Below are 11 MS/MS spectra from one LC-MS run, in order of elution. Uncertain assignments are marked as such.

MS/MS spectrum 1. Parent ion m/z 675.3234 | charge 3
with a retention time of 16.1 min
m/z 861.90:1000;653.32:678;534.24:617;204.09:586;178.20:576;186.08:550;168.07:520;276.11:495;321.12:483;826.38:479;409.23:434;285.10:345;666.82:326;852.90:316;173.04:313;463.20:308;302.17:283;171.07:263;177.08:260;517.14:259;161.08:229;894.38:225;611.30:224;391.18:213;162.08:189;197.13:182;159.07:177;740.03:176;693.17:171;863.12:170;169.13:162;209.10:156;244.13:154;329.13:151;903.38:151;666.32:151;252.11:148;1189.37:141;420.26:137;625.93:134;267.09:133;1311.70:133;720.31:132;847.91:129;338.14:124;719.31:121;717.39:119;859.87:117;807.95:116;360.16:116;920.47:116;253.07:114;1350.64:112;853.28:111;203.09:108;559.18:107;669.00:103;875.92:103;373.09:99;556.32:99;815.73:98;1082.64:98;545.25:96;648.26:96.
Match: no peptide assigned
Observed mass: 2022.948 Da

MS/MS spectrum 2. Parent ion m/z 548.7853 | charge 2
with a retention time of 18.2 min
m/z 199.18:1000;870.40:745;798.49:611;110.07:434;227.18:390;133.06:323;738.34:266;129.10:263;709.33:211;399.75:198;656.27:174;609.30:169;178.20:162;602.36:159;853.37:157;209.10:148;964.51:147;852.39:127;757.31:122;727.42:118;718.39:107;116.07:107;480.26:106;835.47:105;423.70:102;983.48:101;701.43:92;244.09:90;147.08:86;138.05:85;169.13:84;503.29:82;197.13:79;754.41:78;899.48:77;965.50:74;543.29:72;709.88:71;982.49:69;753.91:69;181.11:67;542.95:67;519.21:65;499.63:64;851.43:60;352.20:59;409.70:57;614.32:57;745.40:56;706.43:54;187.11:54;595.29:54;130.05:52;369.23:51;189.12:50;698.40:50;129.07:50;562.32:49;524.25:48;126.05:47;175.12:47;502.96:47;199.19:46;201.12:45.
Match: IILTHQEEN [high, 99%]
Chemical formula: C47H77N13O17; Mass error: +0.0 ppm; Cleavages seen: 8 of 8; From protein: Ferredoxin, chloroplastic (PETF, O04166); Observed mass: 1095.556 Da
Peak assignments: H immonium (110.07), y1+ (133.06), a2+ (199.18), b2+ (227.18), y2-H2O+ (244.09), int. LTH (352.20), int. LTHQ (480.26), y4+ (519.21), y5+ (656.27), b6+ (706.43), y6+ (757.31), b7+ (835.47), y7-H2O+ (852.39), y7-NH3+ (853.37), y7+ (870.40), b8+ (964.51), y8+ (983.48)

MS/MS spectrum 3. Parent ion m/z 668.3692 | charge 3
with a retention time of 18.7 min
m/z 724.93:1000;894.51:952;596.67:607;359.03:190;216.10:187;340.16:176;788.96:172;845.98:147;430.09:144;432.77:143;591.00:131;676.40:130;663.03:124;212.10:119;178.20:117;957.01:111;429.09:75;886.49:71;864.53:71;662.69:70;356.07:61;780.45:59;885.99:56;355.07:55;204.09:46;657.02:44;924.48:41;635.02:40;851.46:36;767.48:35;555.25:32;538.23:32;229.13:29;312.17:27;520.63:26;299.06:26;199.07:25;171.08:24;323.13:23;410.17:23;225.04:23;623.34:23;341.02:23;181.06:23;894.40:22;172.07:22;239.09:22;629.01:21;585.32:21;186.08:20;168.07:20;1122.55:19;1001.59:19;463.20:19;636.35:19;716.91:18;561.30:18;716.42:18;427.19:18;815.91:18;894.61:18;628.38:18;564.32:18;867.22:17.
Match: TNPNQPPPRHPPTRPVVV [fairly high, 90%]
Chemical formula: C89H143N29O24; Mass error: -0.2 ppm; Cleavages seen: 8 of 17; From protein: Uncharacterized protein (PHYPA_025359, A0A2K1IVW2); Observed mass: 2002.086 Da
Peak assignments: b2-NH3+ (199.07), int. NP (212.10), b2+ (216.10), int. PNQ (340.16), b4-NH3+ (410.17), b4+ (427.19), y8++ (432.77), b5-NH3+ (538.23), b5+ (555.25), y15+++ (564.32), int. PPPRH (585.32), y16+++ (596.67), prec-NH3+++ (662.69), prec-NH3+++ iso1 (663.03), y12++ (676.40), y13-NH3++ (716.42), y13-NH3++ iso1 (716.91), y13++ (724.93), y7+ (767.48), y14-NH3++ (780.45), y14++ (788.96), y15++ (845.98), y8+ (864.53), y16-NH3++ (885.99), y16-NH3++ iso1 (886.49), y16++ (894.51), y9+ (1001.59), b10-NH3+ (1122.55)

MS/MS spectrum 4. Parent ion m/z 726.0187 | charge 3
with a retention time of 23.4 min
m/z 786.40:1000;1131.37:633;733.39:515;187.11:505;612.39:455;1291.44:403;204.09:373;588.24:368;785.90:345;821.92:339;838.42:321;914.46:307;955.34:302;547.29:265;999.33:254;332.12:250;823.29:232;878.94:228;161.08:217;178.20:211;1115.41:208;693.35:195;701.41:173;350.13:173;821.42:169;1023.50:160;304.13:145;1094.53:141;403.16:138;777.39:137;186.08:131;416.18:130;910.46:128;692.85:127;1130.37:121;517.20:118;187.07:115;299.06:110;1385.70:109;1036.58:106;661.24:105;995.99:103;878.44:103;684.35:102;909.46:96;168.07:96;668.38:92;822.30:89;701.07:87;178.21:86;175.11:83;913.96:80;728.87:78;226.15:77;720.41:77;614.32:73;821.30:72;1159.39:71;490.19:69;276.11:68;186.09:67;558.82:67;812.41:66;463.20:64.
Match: EGYANAPGQRAVNDPKYGTPA [fairly high, 90%]
Chemical formula: C94H142N28O32; Mass error: -0.1 ppm; Cleavages seen: 7 of 20; From protein: Uncharacterized protein (LOC112281375, A9SPV7); Observed mass: 2175.034 Da
Peak assignments: b2+ (187.07), y2+ (187.11), b3-H2O+ (332.12), b3+ (350.13), b4-H2O+ (403.16), b5-H2O+ (517.20), int. PKYGT (547.29), b6-H2O+ (588.24), y7+ (733.39), y15-NH3++ (777.39), y15++ (785.90), y16-H2O++ (812.41), y16++ (821.42), y17++ (878.44), y18++ (913.96)

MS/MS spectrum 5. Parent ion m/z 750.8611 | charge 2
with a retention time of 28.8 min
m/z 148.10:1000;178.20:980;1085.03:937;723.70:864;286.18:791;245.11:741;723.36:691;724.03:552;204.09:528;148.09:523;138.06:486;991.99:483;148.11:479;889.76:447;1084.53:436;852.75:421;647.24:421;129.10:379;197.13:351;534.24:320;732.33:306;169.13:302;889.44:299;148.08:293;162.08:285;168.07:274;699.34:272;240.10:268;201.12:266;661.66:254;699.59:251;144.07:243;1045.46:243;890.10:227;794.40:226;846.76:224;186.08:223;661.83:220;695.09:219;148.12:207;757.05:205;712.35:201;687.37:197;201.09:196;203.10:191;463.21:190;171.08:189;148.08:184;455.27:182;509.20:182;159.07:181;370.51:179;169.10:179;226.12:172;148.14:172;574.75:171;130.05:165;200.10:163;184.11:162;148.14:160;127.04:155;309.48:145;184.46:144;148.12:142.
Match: no peptide assigned
Observed mass: 1499.708 Da

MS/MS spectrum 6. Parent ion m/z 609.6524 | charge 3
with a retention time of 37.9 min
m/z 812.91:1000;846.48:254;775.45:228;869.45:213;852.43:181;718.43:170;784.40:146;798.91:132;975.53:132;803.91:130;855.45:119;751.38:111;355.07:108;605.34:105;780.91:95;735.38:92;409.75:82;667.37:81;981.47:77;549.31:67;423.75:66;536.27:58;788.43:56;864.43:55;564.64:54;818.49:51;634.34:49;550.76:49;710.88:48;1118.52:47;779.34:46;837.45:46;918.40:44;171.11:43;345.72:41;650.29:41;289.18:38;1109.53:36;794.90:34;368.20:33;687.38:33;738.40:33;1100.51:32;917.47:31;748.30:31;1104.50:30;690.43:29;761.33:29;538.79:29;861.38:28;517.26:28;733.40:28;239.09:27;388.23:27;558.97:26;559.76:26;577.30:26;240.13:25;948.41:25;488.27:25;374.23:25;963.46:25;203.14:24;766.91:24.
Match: SVRVYLGAETTRSM(+15.99)GLA [high, 99%]
Chemical formula: C77H131N23O26S; Mass error: -0.1 ppm; Cleavages seen: 11 of 16; From protein: Photosystem I iron-sulfur center (psaC, Q6YXQ2); Observed mass: 1825.935 Da
Peak assignments: int. LG (171.11), y2+ (203.14), b7++ (388.23), b8++ (423.75), b9++ (488.27), b10++ (538.79), b5+ (605.34), b12++ (667.37), y7-CH4SO+ (687.38), a6+ (690.43), b13++ (710.88), b6+ (718.43), y7+ (751.38), b7+ (775.45), b14++ (784.40), y8-CH4SO+ (788.43), b15-H2O++ (803.91), b15++ (812.91), a8+ (818.49), b8+ (846.48), y8+ (852.43), b16++ (869.45), y9-CH4SO+ (917.47), y9-H2O+ (963.46), b9+ (975.53), y9+ (981.47), y11+ (1109.53)

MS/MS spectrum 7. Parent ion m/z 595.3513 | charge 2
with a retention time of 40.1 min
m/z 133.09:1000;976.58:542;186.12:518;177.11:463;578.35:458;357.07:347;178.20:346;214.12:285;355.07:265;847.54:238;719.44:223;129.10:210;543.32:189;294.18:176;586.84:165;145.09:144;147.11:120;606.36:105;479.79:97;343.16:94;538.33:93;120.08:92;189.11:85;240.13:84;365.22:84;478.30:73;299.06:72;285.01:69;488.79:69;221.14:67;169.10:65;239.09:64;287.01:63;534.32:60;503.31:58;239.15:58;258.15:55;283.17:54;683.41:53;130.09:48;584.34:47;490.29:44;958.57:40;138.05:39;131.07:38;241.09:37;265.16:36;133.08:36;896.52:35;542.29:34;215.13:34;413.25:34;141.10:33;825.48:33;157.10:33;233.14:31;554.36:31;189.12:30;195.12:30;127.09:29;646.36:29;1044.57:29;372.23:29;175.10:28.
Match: no confident match
Observed mass: 1188.688 Da

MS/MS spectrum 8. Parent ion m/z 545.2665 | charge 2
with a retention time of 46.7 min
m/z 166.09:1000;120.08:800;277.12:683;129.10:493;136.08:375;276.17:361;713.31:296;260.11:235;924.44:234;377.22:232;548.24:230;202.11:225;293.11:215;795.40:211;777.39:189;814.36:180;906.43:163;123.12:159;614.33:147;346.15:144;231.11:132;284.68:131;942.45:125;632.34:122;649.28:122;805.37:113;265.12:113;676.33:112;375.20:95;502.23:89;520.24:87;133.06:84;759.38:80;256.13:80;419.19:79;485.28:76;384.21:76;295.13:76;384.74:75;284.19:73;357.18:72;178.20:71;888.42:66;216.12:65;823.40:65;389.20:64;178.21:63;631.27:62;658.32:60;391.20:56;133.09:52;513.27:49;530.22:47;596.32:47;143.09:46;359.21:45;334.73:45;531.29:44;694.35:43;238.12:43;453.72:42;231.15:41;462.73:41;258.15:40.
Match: FKTPGTYEF [high, 98%]
Chemical formula: C53H72N10O15; Mass error: +0.5 ppm; Cleavages seen: 7 of 8; From protein: Plastocyanin, chloroplastic (PETE, Q9SXW9); Observed mass: 1088.518 Da
Peak assignments: F immonium (120.08), Y immonium (136.08), y1+ (166.09), int. TPG-H2O (238.12), int. TPG (256.13), int. TY (265.12), b2+ (276.17), y2-H2O+ (277.12), int. YE (293.11), y2+ (295.13), int. TPGT (357.18), b3-H2O+ (359.21), b3+ (377.22), b7-H2O++ (389.20), int. PGTY (419.19), b8-H2O++ (453.72), b8++ (462.73), b5+ (531.29), int. PGTYE (548.24), b6-H2O+ (614.33), b6+ (632.34), y6+ (713.31), b7-H2O+ (777.39), b7+ (795.40), y7+ (814.36), b8-H2O+ (906.43), b8+ (924.44), y8+ (942.45)

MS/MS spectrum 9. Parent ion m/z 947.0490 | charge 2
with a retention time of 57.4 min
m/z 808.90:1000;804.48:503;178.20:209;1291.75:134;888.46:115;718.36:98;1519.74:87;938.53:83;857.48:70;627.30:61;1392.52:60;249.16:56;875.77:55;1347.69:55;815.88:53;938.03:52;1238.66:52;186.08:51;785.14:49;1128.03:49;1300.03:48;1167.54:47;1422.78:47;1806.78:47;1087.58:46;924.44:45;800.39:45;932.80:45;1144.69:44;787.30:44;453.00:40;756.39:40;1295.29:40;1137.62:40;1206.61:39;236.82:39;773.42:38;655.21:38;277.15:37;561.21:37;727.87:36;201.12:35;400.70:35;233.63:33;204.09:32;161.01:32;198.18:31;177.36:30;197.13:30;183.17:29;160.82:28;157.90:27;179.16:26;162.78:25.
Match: no confident match
Observed mass: 1892.083 Da

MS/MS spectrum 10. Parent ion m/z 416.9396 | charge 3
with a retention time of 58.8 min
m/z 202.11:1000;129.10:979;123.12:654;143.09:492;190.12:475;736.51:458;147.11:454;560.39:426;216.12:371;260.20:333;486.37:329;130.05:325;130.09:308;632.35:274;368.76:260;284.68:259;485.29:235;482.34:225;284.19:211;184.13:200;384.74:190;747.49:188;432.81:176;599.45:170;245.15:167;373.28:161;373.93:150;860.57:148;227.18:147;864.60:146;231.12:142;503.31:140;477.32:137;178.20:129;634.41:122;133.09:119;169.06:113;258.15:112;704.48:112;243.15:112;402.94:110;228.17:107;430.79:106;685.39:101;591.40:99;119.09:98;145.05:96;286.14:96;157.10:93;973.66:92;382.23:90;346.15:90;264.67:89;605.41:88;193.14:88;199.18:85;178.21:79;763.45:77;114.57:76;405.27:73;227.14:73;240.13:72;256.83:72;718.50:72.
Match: (+42.01)-SGVVKHILLLK [high, 99%]
Chemical formula: C59H105N15O14; Mass error: +0.3 ppm; Cleavages seen: 9 of 10; From protein: Stress-response A/B barrel domain-containing protein (LOC112273954, A9SJK9); Observed mass: 1247.797 Da
Peak assignments: y1-H2O+ (129.10), b1+ (130.05), y1-NH3+ (130.09), y1+ (147.11), b2-H2O+ (169.06), a3+ (258.15), y2+ (260.20), b3+ (286.14), y6++ (368.76), y3+ (373.28), y10+++ (373.93), b7++ (382.23), y7++ (432.81), int. HILL (477.32), y8++ (482.34), y4+ (486.37), y10++ (560.39), y5+ (599.45), b6-H2O+ (632.35), y6+ (736.51), b7+ (763.45), y7+ (864.60)

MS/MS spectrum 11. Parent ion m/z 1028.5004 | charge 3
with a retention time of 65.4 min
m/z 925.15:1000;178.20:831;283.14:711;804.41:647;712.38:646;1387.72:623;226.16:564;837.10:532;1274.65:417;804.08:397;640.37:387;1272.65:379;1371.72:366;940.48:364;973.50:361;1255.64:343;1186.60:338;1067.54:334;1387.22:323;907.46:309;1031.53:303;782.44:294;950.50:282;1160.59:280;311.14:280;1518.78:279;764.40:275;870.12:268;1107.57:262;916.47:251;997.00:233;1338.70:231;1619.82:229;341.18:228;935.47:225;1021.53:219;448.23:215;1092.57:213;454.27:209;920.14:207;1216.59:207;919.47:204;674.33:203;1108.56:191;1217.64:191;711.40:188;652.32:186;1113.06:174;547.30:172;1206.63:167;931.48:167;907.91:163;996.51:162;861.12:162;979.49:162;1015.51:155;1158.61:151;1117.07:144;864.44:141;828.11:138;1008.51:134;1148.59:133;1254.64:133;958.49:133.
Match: not identified
Observed mass: 3082.479 Da

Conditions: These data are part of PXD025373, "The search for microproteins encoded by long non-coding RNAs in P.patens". The sample comes from Physcomitrium patens. Sample conditions: material: gametophore; extract: endogenous peptides. Digestion protocol: none (no protease). Spectra were acquired by HCD fragmentation; the instrument was Q Exactive HF.